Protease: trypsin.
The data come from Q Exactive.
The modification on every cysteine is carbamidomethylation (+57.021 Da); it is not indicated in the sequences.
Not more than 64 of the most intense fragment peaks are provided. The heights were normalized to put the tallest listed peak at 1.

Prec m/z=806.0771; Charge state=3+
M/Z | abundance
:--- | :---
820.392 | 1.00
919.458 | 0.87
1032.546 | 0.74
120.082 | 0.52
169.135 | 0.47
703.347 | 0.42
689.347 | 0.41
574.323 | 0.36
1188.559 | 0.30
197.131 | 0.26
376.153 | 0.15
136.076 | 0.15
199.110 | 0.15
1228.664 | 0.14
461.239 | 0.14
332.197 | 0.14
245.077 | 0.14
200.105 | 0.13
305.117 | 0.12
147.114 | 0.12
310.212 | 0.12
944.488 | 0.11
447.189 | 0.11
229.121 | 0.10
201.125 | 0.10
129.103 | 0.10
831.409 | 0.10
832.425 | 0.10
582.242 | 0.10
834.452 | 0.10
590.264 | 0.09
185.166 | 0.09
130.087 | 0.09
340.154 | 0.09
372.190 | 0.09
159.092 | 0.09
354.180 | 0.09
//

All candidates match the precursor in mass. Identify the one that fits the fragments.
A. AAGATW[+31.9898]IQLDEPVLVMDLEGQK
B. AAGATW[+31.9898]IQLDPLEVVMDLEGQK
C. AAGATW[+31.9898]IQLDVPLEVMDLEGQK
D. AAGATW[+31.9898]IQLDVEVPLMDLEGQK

AAGATW[+31.9898]IQLDEPVLVMDLEGQK, choice A. The b and y ion matches total 16 for A, 13 for B, 13 for C and 12 for D.

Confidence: probable, 90%
Annotation:
| m/z | ion |
|---|---|
| 820.39 | y7 |
| 919.46 | y8 |
| 1032.55 | y9 |
| 169.14 | internal PV-28 |
| 703.35 | b7 |
| 689.35 | y6 |
| 574.32 | y5 |
| 1188.56 | b11 |
| 197.13 | internal PV |
| 1228.66 | y11 |
| 461.24 | y4 |
| 332.20 | y3 |
| 245.08 | internal DE |
| 200.11 | b3 |
| 147.11 | y1 |
| 310.21 | internal PVL |
| 944.49 | b9 |
| 229.12 | internal LD |
| 201.13 | internal LD-28 |
| 129.10 | y1-18 |
| 831.41 | b8 |
| 590.26 | b6 |
| 130.09 | y1-17 |
| 372.19 | b5 |
| 159.09 | Imm-W |
| 354.18 | b5-18 |